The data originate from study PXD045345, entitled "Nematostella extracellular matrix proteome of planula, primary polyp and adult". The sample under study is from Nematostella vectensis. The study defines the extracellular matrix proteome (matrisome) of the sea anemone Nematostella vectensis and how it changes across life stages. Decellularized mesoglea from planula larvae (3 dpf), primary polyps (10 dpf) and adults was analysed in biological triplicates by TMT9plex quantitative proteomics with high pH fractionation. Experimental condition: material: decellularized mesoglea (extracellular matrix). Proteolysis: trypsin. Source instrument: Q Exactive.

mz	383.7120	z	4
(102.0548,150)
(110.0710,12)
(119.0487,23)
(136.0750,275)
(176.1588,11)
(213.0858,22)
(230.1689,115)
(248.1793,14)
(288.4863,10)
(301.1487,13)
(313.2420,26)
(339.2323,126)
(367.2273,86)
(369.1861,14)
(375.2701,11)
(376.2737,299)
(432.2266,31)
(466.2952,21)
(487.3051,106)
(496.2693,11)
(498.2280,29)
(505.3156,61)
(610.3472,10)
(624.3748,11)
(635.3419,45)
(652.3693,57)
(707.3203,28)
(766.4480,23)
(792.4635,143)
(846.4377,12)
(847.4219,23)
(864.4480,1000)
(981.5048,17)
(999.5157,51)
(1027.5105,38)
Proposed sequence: (tmt)-HERPDYEK(tmt)
Probability correct: 99%
Formula: C62[13C]8H108N16[15N]2O20; Precursor mass error: -0.5 ppm; Matched intensity: 87%; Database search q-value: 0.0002; From protein: NADH dehydrogenase [ubiquinone] 1 alpha subcomplex subunit 4 (NEMVEDRAFT_v1g197216, A7RHJ0); Location: 73-80; Taxon: Nematostella vectensis; Observed mass: 1530.819 Da
Interpreted peaks: 102.0548 [immonium E] | 110.0710 [immonium H] | 136.0750 [immonium Y] | 213.0858 [internal PD] | 230.1689 [intact tag] | 339.2323 [a1] | 367.2273 [b1] | 369.1861 [internal RPD] | 376.2737 [y1] | 487.3051 [y2-H2O] | 496.2693 [b2] | 498.2280 [internal ERPD] | 505.3156 [y2] | 624.3748 [a3] | 635.3419 [b3-NH3] | 652.3693 [b3] | 846.4377 [b5-H2O] | 847.4219 [b5-NH3] | 864.4480 [b5] | 999.5157 [a6] | 1027.5105 [b6]